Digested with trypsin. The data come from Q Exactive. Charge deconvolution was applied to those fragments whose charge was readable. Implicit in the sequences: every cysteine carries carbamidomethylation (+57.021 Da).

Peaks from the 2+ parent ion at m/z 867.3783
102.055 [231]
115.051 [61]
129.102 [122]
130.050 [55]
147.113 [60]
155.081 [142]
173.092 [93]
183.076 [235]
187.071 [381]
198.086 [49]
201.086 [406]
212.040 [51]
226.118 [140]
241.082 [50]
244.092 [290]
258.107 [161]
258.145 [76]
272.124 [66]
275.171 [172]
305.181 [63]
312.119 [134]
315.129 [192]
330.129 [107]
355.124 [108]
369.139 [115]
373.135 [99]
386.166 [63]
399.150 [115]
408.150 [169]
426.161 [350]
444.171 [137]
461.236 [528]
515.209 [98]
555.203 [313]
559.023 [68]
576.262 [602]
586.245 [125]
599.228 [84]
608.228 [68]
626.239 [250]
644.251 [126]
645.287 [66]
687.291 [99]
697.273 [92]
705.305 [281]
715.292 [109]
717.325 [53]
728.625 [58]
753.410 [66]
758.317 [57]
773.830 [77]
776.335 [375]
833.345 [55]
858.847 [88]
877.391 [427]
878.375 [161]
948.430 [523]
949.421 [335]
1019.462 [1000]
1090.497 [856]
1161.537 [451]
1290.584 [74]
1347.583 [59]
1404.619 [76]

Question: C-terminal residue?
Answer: Lysine, K.

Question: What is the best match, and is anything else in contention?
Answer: EAEGGEAAAATAEN[Deamidated]GEQK (very high)

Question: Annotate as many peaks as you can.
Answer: [(102.055, "a1+"), (115.051, "internal GG"), (129.102, "y1-H2O+"), (147.113, "y1+"), (173.092, "a2+"), (183.076, "b2-H2O+"), (187.071, "internal EG"), (201.086, "b2+"), (244.092, "internal EGG"), (258.107, "internal EQ"), (258.145, "y2-NH3+"), (272.124, "internal EAA"), (275.171, "y2+"), (312.119, "b3-H2O+"), (315.129, "internal GEQ"), (330.129, "b3+"), (369.139, "b4-H2O+"), (373.135, "internal EGGE"), (426.161, "b5-H2O+"), (444.171, "b5+"), (461.236, "y4+"), (555.203, "b6-H2O+"), (576.262, "y5+"), (626.239, "b7-H2O+"), (644.251, "b7+"), (687.291, "y6-H2O+"), (697.273, "b8-H2O+"), (705.305, "y6+"), (715.292, "b8+"), (776.335, "y7+"), (877.391, "y8+"), (948.430, "y9+"), (1019.462, "y10+"), (1090.497, "y11+"), (1161.537, "y12+"), (1290.584, "y13+"), (1404.619, "y15+")]

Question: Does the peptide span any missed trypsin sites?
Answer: Zero missed sites.

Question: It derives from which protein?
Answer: Myristoylated alanine-rich C-kinase substrate (marcksb, F6NXD5), residues 135 to 152.

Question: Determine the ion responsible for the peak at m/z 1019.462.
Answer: At m/z 1019.462 the ion is y10+, which denotes the last 10 residues (AATAENGEQK), charge 1+.